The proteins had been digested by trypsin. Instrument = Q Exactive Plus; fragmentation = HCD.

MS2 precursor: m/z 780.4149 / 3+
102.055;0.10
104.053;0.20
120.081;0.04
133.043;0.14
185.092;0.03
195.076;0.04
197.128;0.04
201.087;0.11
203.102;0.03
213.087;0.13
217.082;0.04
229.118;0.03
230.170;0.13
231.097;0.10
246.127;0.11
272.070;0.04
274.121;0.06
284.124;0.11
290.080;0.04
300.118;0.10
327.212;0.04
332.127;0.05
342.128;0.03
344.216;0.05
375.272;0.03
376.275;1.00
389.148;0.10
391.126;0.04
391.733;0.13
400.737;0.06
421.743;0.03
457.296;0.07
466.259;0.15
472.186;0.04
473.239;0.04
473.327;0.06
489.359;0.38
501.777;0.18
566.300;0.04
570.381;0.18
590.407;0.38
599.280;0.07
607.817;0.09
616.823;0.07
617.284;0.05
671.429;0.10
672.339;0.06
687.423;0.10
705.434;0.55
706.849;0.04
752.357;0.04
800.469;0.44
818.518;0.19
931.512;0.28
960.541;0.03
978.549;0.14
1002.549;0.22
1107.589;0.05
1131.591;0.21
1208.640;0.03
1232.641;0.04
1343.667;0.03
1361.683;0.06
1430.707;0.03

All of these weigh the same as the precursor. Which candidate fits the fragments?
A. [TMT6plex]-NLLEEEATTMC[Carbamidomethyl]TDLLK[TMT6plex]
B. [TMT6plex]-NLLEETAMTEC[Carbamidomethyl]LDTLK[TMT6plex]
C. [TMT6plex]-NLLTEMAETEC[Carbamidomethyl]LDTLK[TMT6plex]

C
Looking at matched b and y ions, we get 8 for A, 14 for B and 18 for C.

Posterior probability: 99%
Peak annotations: 102.055 immonium E | 104.053 immonium M | 133.043 immonium C(cam) | 201.087 int. AE | 203.102 int. TE-28 | 213.087 int. TE-18 | 217.082 int. DT | 229.118 int. LD | 230.170 intact tag | 231.097 int. TE | 246.127 int. C[Carbamidomethyl]L-28 | 272.070 int. EC[Carbamidomethyl]-18 | 274.121 int. C[Carbamidomethyl]L | 290.080 int. EC[Carbamidomethyl] | 332.127 int. EMA | 344.216 b_1 | 376.275 y_1 | 389.148 int. C[Carbamidomethyl]LD | 391.126 int. TEC[Carbamidomethyl] | 457.296 b_2 | 489.359 y_2 | 570.381 b_3 | 590.407 y_3 | 671.429 b_4 | 687.423 y_4-18 | 705.434 y_4 | 800.469 b_5 | 818.518 y_5 | 931.512 b_6 | 960.541 y_6-18 | 978.549 y_6 | 1002.549 b_7 | 1107.589 y_7 | 1131.591 b_8 | 1208.640 y_8 | 1232.641 b_9 | 1343.667 b_10-18 | 1361.683 b_10